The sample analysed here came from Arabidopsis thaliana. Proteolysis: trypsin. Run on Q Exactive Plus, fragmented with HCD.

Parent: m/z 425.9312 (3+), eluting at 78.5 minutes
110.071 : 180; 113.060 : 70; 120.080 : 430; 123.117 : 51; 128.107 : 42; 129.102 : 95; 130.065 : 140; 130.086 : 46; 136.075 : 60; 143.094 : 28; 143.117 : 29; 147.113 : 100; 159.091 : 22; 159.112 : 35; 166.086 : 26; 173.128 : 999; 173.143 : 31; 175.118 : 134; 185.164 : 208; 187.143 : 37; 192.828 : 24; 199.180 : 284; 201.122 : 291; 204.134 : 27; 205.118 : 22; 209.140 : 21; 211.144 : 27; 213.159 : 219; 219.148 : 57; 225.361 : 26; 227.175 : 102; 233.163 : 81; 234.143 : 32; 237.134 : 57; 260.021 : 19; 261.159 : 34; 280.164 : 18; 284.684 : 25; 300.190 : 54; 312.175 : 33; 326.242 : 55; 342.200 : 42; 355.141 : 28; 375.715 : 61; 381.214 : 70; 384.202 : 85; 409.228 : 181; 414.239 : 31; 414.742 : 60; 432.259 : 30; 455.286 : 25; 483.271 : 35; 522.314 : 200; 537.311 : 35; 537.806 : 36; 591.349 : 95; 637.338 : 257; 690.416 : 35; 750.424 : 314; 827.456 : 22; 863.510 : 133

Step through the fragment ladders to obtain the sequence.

In neutral form, the 3+ precursor at m/z 425.9312 has a mass of 1274.772 Da.

Start at 19.018 (water plus a proton) and follow the y series from the C-terminus:
y1 175.118: +156.100 = R
y2 312.175: +137.057 = H
y3 409.228: +97.053 = P
y4 522.314: +113.086 = L/I
y5 637.338: +115.024 = D
y6 750.424: +113.086 = L/I
y7 863.510: +113.086 = L/I
From: last y ion; to: whole peptide (MH+); difference: 412.27 = a gap of unknown composition

Reading from the N-terminal end, the b series starts at a proton (1.007):
b2 201.122: +200.115 = a gap (could be L/I + S, or T + V, in either order)
b3 300.190: +99.068 = V

From b 300.190, y 863.510 and the neutral mass: 113.09 = L/I

The steps fix {200.115}VLLLDLPHR, where a mass stands for residues that they leave open. L stands for leucine or isoleucine, which have the same mass.

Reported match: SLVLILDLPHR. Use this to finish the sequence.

Gap 200.115 -> SL (200.116)
Peptide mass: 1274.771 Da (calculated).

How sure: secure
Labelled peaks: 173.128 a2; 750.424 y6; 201.122 b2; 199.180 int(LI-28); 637.338 y5; 213.159 int(LV); 185.164 int(LV-28); 522.314 y4; 409.228 y3; 110.071 imm(H); 175.118 y1; 863.510 y7; 227.175 int(LI); 375.715 y6^2; 326.242 int(LVL); 300.190 b3; 342.200 int(ILD); 312.175 y2; 432.259 y7^2; 211.144 int(LP); 455.286 int(LILD); 205.118 y3^2